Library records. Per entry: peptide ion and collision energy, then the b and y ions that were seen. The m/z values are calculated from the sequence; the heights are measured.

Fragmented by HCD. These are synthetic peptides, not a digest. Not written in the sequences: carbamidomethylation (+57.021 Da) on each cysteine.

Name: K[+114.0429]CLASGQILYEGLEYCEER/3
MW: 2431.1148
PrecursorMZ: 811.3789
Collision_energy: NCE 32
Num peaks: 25
175.12 170 y1
304.16 170 y2
366.18 20 b6 2+
403.18 60 b2
430.21 130 b7 2+
433.20 100 y3
486.75 120 b8 2+
516.26 90 b3
543.29 50 b9 2+
587.30 150 b4
593.23 240 y4
674.33 100 b5
731.35 100 b6
756.30 629 y5
859.41 789 b7
885.34 619 y6
972.49 559 b8
998.42 180 y7
1055.45 999 y8
1085.58 260 b9
1184.49 579 y9
1248.64 40 b10
1347.55 589 y10
1434.70 30 b12
1460.64 140 y11

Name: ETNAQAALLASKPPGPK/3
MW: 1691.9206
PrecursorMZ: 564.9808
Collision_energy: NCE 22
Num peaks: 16
231.10 80 b2
345.14 20 b3
391.23 40 y8 2+
416.18 20 b4
447.77 50 y9 2+
495.29 40 y5
504.32 100 y10 2+
539.83 310 y11 2+
575.35 999 y12 2+
639.38 819 y13 2+
674.90 290 y14 2+
710.42 30 y7
731.92 370 y15 2+
781.46 40 y8
782.45 30 y16 2+
799.39 10 b8

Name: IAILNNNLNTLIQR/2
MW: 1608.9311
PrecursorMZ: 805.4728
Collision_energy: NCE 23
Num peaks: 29
175.12 260 y1
185.13 380 b2
298.21 999 b3
303.18 739 y2
411.30 330 b4
416.26 619 y3
525.34 160 b5
529.35 260 y4
543.31 20 y9 2+
600.33 130 y10 2+
630.39 260 y5
639.38 100 b6
656.87 709 y11 2+
713.41 679 y12 2+
744.44 509 y6
748.93 130 y13 2+
753.43 110 b7
857.52 280 y7
866.51 100 b8
971.56 270 y8
980.55 40 b9
1081.60 60 b10
1085.61 370 y9
1194.68 70 b11
1199.65 799 y10
1307.77 100 b12
1312.73 320 y11
1425.82 40 y12
1435.83 30 b13

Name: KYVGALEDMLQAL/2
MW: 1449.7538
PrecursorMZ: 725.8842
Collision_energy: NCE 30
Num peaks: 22
132.10 450 y1
203.14 889 y2
292.17 70 b2
331.20 270 y3
381.21 20 b7 2+
391.23 160 b3
438.73 110 b8 2+
444.28 40 y4
448.26 40 b4
504.25 120 b9 2+
519.29 250 b5
560.79 150 b10 2+
624.82 160 b11 2+
632.38 250 b6
660.34 240 b12 2+
761.42 170 b7
876.45 450 b8
932.48 30 y8
1007.49 999 b9
1120.57 709 b10
1248.63 310 b11
1319.67 50 b12

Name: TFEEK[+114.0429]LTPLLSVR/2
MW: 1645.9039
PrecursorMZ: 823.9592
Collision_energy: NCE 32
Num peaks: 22
175.12 70 y1
249.12 220 b2
274.19 40 y2
361.22 170 y3
378.17 120 b3
474.30 90 y4
507.21 60 b4
570.86 50 y9 2+
587.39 30 y5
635.38 10 y10 2+
684.44 999 y6
699.90 20 y11 2+
749.35 100 b5
773.44 20 y12 2+
785.49 869 y7
862.43 80 b6
898.57 819 y8
963.48 60 b7
1140.71 270 y9
1269.75 190 y10
1286.70 10 b10
1398.80 130 y11

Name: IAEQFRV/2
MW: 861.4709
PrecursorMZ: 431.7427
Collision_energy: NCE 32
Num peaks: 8
118.09 30 y1
185.13 190 b2
274.19 60 y2
314.17 10 b3
421.26 130 y3
549.31 300 y4
678.36 679 y5
749.39 999 y6

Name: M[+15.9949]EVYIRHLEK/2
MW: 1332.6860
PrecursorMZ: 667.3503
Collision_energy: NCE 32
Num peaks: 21
147.11 250 y1
276.16 270 y2
277.09 529 b2
376.15 549 b3
389.24 160 y3
404.70 10 b6 2+
473.23 190 b7 2+
479.78 120 y7 2+
526.30 140 y4
529.31 340 y8 2+
539.22 70 b4
593.83 90 y9 2+
594.30 290 b9 2+
682.40 360 y5
795.48 360 y6
808.40 130 b6
945.46 200 b7
958.55 999 y7
1057.62 519 y8
1186.66 120 y9
1187.59 130 b9

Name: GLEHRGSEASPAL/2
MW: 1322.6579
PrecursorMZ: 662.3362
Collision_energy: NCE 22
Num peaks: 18
171.11 20 b2
203.14 10 y2
300.19 949 y3
387.22 180 y4
437.21 30 b4
458.26 30 y5
469.23 20 b9 2+
512.74 200 b10 2+
561.27 140 b11 2+
577.28 40 y11 2+
587.30 20 y6
593.32 50 b5
596.79 999 b12 2+
737.37 20 b7
866.41 60 b8
887.46 20 y9
937.45 160 b9
1024.48 589 b10

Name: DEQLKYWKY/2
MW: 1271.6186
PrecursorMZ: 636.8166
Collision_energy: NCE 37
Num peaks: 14
182.08 210 y1
245.08 729 b2
310.18 559 y2
373.14 999 b3
394.21 20 y5 2+
486.22 270 b4
496.26 180 y3
614.31 30 b5
659.32 90 y4
777.38 280 b6
787.41 130 y5
900.50 70 y6
963.46 50 b7
1028.56 20 y7

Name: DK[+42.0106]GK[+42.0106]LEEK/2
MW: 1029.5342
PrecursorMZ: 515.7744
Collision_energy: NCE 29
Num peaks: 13
147.11 140 y1
276.16 120 y2
286.14 230 b2
343.16 60 b3
405.20 100 y3
458.26 120 y7 2+
513.27 50 b4
518.28 140 y4
626.35 10 b5
688.39 100 y5
745.41 999 y6
755.39 50 b6
884.44 20 b7

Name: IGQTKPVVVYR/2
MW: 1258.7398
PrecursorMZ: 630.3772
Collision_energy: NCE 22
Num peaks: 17
175.12 70 y1
299.17 150 b3
338.18 30 y2
400.22 230 b4
430.77 20 y7 2+
437.25 30 y3
481.30 50 y8 2+
528.31 210 b5
536.32 100 y4
545.32 180 y9 2+
573.84 350 y10 2+
732.44 999 y6
823.50 20 b8
860.54 150 y7
922.57 50 b9
961.58 200 y8
1085.64 50 b10

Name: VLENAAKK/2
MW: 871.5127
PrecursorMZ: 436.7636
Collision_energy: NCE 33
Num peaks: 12
147.11 180 y1
213.16 250 b2
275.21 230 y2
330.69 20 y6 2+
342.20 20 b3
346.24 120 y3
387.23 160 y7 2+
417.28 100 y4
527.28 20 b5
531.32 290 y5
660.37 999 y6
773.45 549 y7

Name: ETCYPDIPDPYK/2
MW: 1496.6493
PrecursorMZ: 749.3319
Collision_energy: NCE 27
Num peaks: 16
147.11 30 y1
231.10 30 b2
391.13 150 b3
407.23 210 y3
472.74 90 y8 2+
522.26 20 y4
554.19 30 b4
554.27 20 y9 2+
619.31 310 y5
634.29 20 y10 2+
732.39 120 y6
847.42 50 y7
879.36 20 b7
944.47 999 y8
1107.54 160 y9
1267.57 60 y10

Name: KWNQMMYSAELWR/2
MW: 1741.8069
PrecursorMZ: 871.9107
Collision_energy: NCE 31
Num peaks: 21
175.12 370 y1
315.18 190 b2
361.20 130 y2
474.28 160 y3
557.28 80 b4
603.32 130 y4
674.36 100 y5
688.32 130 b5
761.39 490 y6
807.86 80 y12 2+
819.36 90 b6
924.46 609 y7
982.43 80 b7
1055.50 789 y8
1069.46 70 b8
1186.54 719 y9
1269.54 60 b10
1314.60 410 y10
1382.62 80 b11
1428.64 999 y11
1614.72 440 y12